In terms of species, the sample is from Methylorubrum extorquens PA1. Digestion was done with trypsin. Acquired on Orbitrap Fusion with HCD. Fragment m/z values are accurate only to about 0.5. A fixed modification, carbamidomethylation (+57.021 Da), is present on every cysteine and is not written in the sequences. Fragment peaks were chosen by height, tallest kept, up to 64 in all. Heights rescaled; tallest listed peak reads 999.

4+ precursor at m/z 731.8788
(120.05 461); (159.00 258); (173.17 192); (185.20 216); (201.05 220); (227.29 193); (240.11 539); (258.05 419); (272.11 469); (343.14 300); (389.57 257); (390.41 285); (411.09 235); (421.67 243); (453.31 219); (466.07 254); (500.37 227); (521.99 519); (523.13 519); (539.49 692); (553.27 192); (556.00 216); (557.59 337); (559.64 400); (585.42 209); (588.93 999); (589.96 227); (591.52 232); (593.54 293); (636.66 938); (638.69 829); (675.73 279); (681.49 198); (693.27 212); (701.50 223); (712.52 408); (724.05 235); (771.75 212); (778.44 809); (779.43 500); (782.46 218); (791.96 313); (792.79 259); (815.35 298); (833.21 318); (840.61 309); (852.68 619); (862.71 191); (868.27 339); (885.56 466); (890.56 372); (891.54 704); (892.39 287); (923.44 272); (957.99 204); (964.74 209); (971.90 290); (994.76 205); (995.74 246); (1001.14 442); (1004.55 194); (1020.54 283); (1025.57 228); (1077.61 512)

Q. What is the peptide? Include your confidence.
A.
1. GTVLLEDFEKADAIFVVGQNPGTNHPR (confidence 0.99)

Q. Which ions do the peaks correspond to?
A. 588.93 [y11++], 778.44 [y7+], 539.49 [y10++], 240.11 [b3-H2O+], 523.13 [y4+], 1077.61 [y10+], 779.43 [y7+ isotope], 272.11 [y2+], 120.05 [imm. F], 258.05 [b3+], 1020.54 [y9+], 159.00 [b2+], 1025.57 [y19++], 681.49 [y6+], 1004.55 [b9+]

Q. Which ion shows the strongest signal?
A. m/z 588.93 is identified as y11++, representing the last 11 residues (VGQNPGTNHPR), charge 2+.

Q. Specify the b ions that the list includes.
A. b2, b3 and b9.

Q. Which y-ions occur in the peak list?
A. y2, y4, y6, y7, y9, y10, y11 and y19.

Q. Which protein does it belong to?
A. Fdh4A (fdh4A, A9QH35), residues 201 to 227 (other genes whose proteins hold it: 2).